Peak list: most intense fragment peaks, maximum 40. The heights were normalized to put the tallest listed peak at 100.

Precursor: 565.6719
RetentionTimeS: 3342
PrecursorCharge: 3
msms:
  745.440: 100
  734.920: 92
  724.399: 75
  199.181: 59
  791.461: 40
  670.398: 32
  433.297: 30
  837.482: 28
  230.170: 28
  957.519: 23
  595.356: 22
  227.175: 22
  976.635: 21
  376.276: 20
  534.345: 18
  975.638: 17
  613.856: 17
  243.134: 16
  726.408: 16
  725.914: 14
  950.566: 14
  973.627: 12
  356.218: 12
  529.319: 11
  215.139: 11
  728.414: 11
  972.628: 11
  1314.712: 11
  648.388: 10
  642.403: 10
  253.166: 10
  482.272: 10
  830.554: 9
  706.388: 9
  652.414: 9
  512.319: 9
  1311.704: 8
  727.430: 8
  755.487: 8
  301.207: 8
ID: ILELLRPDPNTGK(+229.16) (0.99)
Chemical formula: C73[13C]4H132N19[15N]O22 | Calculated mass: 1693.9930 Da | Bond coverage: 10 of 12 | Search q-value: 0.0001 | Organism: Mus musculus | Measured neutral mass: 1693.994 Da | Order not fixed by the main ion series: L5-R6, P7-D8
What each peak is: a2 199.181, LE-CO internal 215.139, b2 227.175, intact tag 230.170, LE internal 243.134, b3 356.218, y1 376.276, y2 433.297, LRPD internal 482.272, ELLR internal 512.319, y3 534.345, y9²⁺ 613.856, y4 648.388, y10²⁺ 670.398, y11-H2O²⁺ 725.914, y11-NH3²⁺ 726.408, y5-H2O 727.430, y5-NH3 728.414, y11²⁺ 734.920, y5 745.440, y12²⁺ 791.461, b8 950.566, y7 957.519

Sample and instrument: Species of origin: Mus musculus. Experimental condition: run type: fraction series; material: liver; genotype: Hlcs floxed; time: 24 h fasted; tmt mix: eGFP-injected control and iCre-injected Hlcs liver knockout; fraction: 8. The proteins underwent trypsin digestion. Fragmentation: HCD; instrument: Orbitrap Fusion Lumos.